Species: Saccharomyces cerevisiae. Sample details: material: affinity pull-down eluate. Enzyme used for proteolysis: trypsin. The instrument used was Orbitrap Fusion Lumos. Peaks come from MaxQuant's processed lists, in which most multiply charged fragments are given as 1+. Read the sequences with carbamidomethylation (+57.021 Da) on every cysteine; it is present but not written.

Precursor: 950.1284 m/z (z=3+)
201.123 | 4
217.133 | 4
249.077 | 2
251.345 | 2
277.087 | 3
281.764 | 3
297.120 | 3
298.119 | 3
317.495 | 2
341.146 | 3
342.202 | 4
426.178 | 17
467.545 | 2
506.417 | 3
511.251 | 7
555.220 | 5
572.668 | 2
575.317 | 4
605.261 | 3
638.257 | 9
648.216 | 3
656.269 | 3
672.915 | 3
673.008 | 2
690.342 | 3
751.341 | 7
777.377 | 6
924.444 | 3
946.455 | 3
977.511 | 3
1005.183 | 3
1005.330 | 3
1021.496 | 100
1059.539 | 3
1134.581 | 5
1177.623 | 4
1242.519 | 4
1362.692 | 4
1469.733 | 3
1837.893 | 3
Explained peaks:
ion	m/z
y9	1021.50
b3	426.18
b5-18	638.26
y9^2	511.25
b6-18	751.34
y7	777.38
y10	1134.58
b4	555.22
y12	1362.69
y5	575.32
b10-18	1242.52
int(LLD)	342.20
int(LS)	201.12
b2	298.12
y8	924.44
b5	656.27
y6	690.34
int(M(ox)E)	277.09
Likeliest peptide: (pyro)-QWQETLSQM(ox)ELLDLLPFSDELSAR
Chance of being right: 0.90
Precursor error: -0.1 ppm | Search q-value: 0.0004 | Observed mass: 2847.363 Da